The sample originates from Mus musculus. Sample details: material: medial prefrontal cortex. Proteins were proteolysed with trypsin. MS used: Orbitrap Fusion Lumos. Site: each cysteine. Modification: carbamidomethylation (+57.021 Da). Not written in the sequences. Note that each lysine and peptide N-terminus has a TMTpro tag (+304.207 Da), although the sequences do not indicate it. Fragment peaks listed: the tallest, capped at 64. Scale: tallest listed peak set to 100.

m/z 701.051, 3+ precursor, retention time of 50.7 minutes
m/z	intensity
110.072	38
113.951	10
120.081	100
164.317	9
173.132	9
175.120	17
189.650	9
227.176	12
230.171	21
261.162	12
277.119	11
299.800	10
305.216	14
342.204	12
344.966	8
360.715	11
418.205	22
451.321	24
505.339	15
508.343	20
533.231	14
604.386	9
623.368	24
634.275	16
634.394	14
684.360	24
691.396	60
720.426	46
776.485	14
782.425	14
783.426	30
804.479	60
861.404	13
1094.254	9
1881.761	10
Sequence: SLEGIFDDTVPDGK - confident, 99%
Explained intensity: 52%
Bonds covered: 6 of 13
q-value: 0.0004
Protein match: Rho guanine nucleotide exchange factor TIAM1 (Tiam1, Q60610)
Position in protein: 726-739
Measured neutral mass: 2100.131 Da
Residues whose order the peaks leave open: S1-G4, F6-V10
Fragment ions: 120.081 = Imm-F, 261.162 = internal IF, 305.216 = intact tag, 360.715 = y4²⁺, 451.321 = y1, 508.343 = y2, 623.368 = y3, 691.396 = b4, 720.426 = y4, 776.485 = a5, 804.479 = b5